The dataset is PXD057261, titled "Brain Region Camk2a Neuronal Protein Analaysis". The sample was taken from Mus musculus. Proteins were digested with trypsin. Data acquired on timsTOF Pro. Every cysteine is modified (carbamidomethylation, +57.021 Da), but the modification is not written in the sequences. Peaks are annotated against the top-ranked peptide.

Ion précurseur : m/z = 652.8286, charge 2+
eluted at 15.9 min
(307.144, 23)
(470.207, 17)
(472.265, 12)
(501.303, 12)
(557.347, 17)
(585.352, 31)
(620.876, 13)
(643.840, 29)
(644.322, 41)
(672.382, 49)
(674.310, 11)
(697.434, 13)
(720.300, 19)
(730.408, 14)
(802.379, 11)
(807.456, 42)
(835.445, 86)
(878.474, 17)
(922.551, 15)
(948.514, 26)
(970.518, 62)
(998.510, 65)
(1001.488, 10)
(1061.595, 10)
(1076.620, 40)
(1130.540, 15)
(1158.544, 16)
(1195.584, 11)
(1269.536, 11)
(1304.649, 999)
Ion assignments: 307.144 -> y2 +CK, 470.207 -> y3 +Y, 720.300 -> y5 +SY, 1001.488 -> y8 +PAL, 472.265 -> b4, 585.352 -> b5 +L, 672.382 -> b6 +S, 835.445 -> b7 +Y, 998.510 -> b8 +Y, 1158.544 -> b9 +C, 1130.540 -> y9-H2O, 807.456 -> a7, 970.518 -> a8, 1304.649 -> prec
Interpretation: RFPALSYYCK (0.99)
Molecular formula: C61H89N15O15S; Explained intensity: 83%; Cleavages seen: 7 of 9; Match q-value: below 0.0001; Organism: Mus musculus; Order not shown by the fragments: R1-F2, P3-A4